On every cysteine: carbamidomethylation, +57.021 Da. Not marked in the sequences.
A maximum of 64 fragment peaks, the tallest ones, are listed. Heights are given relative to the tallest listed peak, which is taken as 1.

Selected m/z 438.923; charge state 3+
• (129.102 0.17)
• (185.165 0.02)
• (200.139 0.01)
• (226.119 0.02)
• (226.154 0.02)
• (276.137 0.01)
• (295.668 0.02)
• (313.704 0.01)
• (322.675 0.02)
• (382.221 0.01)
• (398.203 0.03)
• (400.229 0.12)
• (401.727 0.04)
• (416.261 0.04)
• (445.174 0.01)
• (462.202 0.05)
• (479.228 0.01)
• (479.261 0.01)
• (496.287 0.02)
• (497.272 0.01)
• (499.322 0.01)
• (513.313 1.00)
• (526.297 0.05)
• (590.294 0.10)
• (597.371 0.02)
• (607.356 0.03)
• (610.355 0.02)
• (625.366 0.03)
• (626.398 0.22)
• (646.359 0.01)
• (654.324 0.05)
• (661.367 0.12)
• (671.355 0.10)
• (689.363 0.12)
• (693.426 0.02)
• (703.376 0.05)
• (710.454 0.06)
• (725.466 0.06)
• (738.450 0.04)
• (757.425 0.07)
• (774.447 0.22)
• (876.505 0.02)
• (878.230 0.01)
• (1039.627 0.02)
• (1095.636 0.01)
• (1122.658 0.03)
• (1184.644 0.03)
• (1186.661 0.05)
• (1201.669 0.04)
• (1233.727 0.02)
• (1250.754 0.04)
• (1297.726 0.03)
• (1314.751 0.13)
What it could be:
* KM(+15.99)ADKVLPQRI	0.99
Chemical formula: C57H103N17O16S
Monoisotopic mass: 1313.7489 Da
Explained intensity: 66%
Source protein: SWI/SNF-related matrix-associated actin-dependent regulator of chromatin subfamily D member 2 (SMARCD2, Q92925)
Protein's organism: Homo sapiens
Order taken from the database: A3-D4, Q9-I11
Annotated peaks:
226.119  int(PQ)
276.137  b2+
313.704  y5++
382.221  int(PQR)
398.203  b4-CH4SO+
401.727  b7++
416.261  y3+
445.174  b4-NH3+
462.202  b4+
496.287  y4-NH3+
513.313  y4+
526.297  b5-CH4SO+
590.294  b5+
625.366  b6-CH4SO+
626.398  y5+
661.367  a6+
671.355  b6-H2O+
689.363  b6+
725.466  y6+
738.450  b7-CH4SO+
1039.627  y9+
1122.658  y10-CH4SO+
1186.661  y10+
1314.751  p+

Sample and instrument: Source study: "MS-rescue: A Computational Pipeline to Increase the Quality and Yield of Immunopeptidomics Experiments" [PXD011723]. Biological source: Homo sapiens. Sample conditions: strain: Jurkat; material: cells; health: T-cell acute lymphoblastic leukemia; treatment: lysis with sodium deoxycholate; dose: 0.25% (w/v); extract: HLA class I immunoprecipitation (W6/32); fraction: pooled odd fractions. There was no protease digestion in this experiment. Source instrument: Orbitrap Fusion Lumos.